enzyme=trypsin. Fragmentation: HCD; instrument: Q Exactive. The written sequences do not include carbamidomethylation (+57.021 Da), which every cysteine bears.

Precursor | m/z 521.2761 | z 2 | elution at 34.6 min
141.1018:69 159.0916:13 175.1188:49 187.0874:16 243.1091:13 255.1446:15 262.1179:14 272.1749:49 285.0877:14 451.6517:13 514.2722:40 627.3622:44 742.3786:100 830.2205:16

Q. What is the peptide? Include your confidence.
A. LWDLGGQPR
How sure: 0.99
Next best: n/a

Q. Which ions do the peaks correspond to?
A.
m/z 742.38: y7
m/z 175.12: y1
m/z 272.17: y2
m/z 627.36: y6
m/z 514.27: y5
m/z 255.14: y2-NH3
m/z 159.09: imm(W)
m/z 243.11: int. GGQ

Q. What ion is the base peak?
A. At m/z 742.3786: y7, corresponding to the last 7 residues (DLGGQPR), charge 1+.

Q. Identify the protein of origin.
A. ADP-ribosylation factor-like protein 8a (ARL8A, Q8VY57), residues 68 to 76 (shared; other genes: 5).

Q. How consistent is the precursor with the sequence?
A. Compared with the calculated m/z (521.2774), the error amounts to -2.6 ppm.